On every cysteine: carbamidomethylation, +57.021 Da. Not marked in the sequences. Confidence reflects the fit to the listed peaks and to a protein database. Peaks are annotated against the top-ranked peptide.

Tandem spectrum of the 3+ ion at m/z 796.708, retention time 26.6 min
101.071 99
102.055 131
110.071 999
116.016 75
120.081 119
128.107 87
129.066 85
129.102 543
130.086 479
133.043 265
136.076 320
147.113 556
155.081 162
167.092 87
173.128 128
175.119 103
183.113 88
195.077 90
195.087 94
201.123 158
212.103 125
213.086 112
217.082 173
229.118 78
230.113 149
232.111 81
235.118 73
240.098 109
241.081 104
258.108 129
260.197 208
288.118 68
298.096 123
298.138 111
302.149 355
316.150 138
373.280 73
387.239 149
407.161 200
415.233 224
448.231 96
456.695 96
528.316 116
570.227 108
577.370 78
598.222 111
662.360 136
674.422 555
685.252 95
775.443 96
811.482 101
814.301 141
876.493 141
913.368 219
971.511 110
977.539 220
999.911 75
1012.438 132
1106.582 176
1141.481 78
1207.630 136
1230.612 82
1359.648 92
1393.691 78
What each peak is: a1 = 101.071, imm E = 102.055, imm H = 110.071, imm F = 120.081, y1-H2O = 129.102, y1-NH3 = 130.086, imm C(cam) = 133.043, imm Y = 136.076, y1 = 147.113, internal PG = 155.081, internal GH-CO = 167.092, internal GH = 195.087, internal SE = 217.082, internal EV = 229.118, a2 = 230.113, internal HP = 235.118, b2-H2O = 240.098, b2-NH3 = 241.081, b2 = 258.108, y2 = 260.197, internal CH = 298.096, internal PGF = 302.149, y3 = 373.280, b7-H2O^2 = 407.161, internal PGFL = 415.233, b8-H2O^2 = 456.695, internal PGFLL = 528.316, y5 = 577.370, b5-NH3 = 598.222, y6 = 674.422, b6-NH3 = 685.252, y7 = 811.482, b7-NH3 = 814.301, b8-NH3 = 913.368, y8 = 971.511, b17-NH3^2 = 999.911, b9-NH3 = 1012.438, b10-NH3 = 1141.481, y10 = 1230.612, y11 = 1359.648
Top candidate: QEYGHSEVVECVCHPGFLLK
Confidence: very strong, 99%
Modified residues: only the fixed ones; Molecular formula: C105H158N28O32S2; Calculated monoisotopic mass: 2387.1038 Da; Matched intensity: 74%; Bond coverage: 10 of 19; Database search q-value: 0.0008; Organism: Equus caballus; Measured neutral mass: 2387.102 Da
Likely interfering peptide: VTDATETTITISWR, 2+, precursor 797.41. Ions: y1 = 175.119, b2 = 201.123, b3 = 316.150, y3 = 448.231, y5 = 662.360, y6 = 775.443, y7 = 876.493, y8 = 977.539, y9 = 1106.582, y10 = 1207.630, y12 = 1393.691

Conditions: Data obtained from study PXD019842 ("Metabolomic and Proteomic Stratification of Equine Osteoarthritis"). Organism: Equus caballus. Sample details: material: synovial fluid; extract: ProteoMiner depleted. The proteins had been digested by trypsin. What were the spectra measured on? Q Exactive.